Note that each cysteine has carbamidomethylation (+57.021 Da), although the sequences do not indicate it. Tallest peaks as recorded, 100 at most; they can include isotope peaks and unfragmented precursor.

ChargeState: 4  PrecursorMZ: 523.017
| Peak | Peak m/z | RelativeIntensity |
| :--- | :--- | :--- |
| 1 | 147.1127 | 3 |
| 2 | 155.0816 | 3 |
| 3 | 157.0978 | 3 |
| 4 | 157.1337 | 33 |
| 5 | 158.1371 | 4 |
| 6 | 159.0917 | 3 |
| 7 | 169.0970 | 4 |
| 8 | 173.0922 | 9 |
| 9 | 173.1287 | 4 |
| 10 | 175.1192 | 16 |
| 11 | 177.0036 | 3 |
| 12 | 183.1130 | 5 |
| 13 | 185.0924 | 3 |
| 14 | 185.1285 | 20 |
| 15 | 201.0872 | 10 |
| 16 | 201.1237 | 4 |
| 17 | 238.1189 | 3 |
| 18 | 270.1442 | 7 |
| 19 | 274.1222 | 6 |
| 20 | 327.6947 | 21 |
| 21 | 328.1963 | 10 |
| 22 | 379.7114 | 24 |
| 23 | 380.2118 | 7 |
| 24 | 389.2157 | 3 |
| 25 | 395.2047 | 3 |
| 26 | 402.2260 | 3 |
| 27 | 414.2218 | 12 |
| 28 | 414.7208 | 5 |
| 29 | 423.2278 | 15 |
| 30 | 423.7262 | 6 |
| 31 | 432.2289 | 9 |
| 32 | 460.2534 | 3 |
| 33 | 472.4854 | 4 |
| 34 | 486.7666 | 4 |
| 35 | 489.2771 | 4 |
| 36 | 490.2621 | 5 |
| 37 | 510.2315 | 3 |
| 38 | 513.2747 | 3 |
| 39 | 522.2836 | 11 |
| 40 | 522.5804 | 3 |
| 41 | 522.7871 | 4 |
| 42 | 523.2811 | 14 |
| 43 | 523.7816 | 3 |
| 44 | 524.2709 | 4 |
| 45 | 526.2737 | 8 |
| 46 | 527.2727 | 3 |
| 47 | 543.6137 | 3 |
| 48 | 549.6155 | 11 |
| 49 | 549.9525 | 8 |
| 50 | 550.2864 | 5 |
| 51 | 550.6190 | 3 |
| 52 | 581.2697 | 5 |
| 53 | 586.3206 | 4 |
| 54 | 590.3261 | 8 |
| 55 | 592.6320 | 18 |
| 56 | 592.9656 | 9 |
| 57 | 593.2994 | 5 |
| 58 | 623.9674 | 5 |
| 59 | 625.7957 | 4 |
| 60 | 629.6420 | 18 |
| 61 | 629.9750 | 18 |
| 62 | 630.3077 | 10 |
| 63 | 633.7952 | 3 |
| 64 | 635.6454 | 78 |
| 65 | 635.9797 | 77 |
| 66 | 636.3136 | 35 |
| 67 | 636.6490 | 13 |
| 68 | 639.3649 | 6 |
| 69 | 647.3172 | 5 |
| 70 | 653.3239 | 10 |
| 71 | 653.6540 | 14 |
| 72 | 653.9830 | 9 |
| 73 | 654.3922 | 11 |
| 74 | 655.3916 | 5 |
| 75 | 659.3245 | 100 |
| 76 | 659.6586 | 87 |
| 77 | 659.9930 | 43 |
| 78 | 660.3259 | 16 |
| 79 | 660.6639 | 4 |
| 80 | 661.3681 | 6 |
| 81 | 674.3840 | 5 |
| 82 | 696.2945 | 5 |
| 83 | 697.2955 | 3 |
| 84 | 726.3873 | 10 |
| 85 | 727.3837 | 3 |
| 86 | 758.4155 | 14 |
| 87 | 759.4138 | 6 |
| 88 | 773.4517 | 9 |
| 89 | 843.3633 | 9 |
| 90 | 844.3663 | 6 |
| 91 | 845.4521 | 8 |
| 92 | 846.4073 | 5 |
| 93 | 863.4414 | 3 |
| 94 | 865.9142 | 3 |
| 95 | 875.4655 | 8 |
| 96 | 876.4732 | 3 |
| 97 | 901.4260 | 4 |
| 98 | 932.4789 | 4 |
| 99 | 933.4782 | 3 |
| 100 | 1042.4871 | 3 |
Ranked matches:
#1 LAEELRQEQEHSLHVDR	confident, 99%
PTMs: none
Calculated mass: 2088.0348 Da
Intensity explained: 60%
Bonds covered: 10 of 16
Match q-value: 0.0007
Species: Pristionchus pacificus
Measured neutral mass: 2088.039 Da
Residues whose order the peaks leave open: L5-E10, V15-D16
Annotation:
* 175.1192 = y1
* 389.2157 = y3
* 526.2737 = y4
* 639.3649 = y5
* 726.3873 = y6
* 863.4414 = y7
* 432.2289 = y7++
* 549.6155 = y13+++
* 592.6320 = y14+++
* 635.6454 = y15+++
* 659.3245 = y16+++
* 185.1285 = b2
* 423.2278 = y7-H2O++
* 157.1337 = a2
* 173.0922 = int AE-CO
* 201.0872 = int AE
* 158.1371 = a2 13C
* 423.7262 = y7-H2O++ 13C
* 527.2727 = y4 13C
* 549.9525 = y13+++ 13C
* 550.2864 = y13+++ 13C2
* 550.6190 = y13+++ 13C3
* 592.9656 = y14+++ 13C
* 593.2994 = y14+++ 13C2
* 635.9797 = y15+++ 13C
* 636.3136 = y15+++ 13C2
* 636.6490 = y15+++ 13C3
* 659.6586 = y16+++ 13C
* 659.9930 = y16+++ 13C2
* 660.3259 = y16+++ 13C3
Further peaks fit a co-eluting peptide: LSSPATLNSR (2+), giving b2 201.1237, y4 489.2771, y5 590.3261, y7 758.4155, y8 845.4521, y9 932.4789

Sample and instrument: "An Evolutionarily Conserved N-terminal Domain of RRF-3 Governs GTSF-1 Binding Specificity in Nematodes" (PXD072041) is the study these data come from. The study covers Caenorhabditis briggsae and Pristionchus pacificus. The sample: material: whole animals (gravid adults); genotype: wild type; treatment: IgG control (rabbit IgG); time: adult; extract: immunoprecipitation. Proteolysis: trypsin. These are HCD spectra acquired on Q Exactive Plus.